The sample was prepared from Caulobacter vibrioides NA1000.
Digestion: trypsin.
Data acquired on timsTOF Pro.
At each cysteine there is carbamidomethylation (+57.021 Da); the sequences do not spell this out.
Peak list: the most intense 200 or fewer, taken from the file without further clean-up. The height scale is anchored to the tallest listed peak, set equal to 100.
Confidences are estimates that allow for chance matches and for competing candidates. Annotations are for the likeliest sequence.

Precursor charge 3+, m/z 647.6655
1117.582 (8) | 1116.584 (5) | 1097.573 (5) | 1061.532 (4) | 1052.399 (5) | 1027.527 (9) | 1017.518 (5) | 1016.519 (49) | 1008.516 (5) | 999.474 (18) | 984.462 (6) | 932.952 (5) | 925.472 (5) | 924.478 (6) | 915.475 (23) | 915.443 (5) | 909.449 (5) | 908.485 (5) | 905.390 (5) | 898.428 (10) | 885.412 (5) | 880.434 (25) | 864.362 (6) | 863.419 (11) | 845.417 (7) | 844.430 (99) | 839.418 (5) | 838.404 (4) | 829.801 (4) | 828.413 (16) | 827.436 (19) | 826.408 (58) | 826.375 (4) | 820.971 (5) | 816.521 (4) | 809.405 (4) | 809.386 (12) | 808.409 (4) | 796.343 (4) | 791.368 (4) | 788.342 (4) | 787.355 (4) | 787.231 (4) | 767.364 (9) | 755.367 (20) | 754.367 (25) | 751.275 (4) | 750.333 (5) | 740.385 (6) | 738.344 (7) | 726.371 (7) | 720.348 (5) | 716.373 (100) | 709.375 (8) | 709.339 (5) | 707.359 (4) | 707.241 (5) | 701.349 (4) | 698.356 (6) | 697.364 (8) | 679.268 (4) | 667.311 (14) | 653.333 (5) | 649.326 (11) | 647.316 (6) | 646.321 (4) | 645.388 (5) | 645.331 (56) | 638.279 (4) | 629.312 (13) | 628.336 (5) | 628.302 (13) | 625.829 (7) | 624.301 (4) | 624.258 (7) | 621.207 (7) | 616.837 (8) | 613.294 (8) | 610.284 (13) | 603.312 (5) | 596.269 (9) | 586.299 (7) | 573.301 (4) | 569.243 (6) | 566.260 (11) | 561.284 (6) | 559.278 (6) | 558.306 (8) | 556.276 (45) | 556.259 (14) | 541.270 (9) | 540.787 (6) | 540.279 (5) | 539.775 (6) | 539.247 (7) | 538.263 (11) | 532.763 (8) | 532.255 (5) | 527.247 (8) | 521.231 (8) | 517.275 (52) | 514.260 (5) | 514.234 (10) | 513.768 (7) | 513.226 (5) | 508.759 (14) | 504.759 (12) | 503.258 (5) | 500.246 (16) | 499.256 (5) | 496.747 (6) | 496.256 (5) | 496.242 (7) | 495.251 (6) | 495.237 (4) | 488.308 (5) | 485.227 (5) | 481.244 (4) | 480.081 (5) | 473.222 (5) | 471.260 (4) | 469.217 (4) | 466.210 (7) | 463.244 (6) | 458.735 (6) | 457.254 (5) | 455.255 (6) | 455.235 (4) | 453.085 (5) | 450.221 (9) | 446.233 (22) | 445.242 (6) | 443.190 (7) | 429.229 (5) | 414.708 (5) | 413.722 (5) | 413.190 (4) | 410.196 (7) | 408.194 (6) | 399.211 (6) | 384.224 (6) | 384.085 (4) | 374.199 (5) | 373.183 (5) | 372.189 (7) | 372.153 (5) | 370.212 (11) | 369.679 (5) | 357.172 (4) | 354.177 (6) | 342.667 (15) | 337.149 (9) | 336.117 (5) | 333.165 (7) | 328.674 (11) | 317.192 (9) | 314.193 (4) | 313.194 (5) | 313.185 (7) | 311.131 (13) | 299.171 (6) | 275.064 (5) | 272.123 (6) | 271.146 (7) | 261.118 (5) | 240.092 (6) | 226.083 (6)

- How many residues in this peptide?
  The peptide has 19 residues.

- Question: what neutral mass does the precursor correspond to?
  M = (m/z − 1.00728) × 3 = 1939.975 Da.

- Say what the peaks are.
  317.192 is y3, 446.233 is y4, 517.275 is y5, 645.331 is y6, 716.373 is y7, 844.430 is y8, 915.475 is y9, 1016.519 is y10, 508.759 is y10^2+, 558.306 is y11^2+, 313.185 is b3, 556.276 is b5, 826.408 is b8, 1097.573 is b11, 499.256 is y5-H2O, 500.246 is y5-NH3, 628.302 is y6-NH3, 698.356 is y7-H2O, 898.428 is y9-NH3, 999.474 is y10-NH3, 410.196 is b4-H2O, 538.263 is b5-H2O, 539.247 is b5-NH3, 667.311 is b6-NH3, 738.344 is b7-NH3, 808.409 is b8-H2O, 809.386 is b8-NH3, 1008.516 is b10-H2O, 272.123 is AEA internal, 370.212 is QAAV internal, 372.153 is DQQ internal, 372.189 is TAQA internal, 443.190 is DQQA internal, 809.405 is b8-H2O isotope, 1017.518 is y10 isotope

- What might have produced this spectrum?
  * AQIDQQAAVTAQAQAEAAR	99%

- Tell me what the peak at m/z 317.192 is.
  Identity of m/z 317.192: y3 - the last 3 residues (AAR), charge 1+.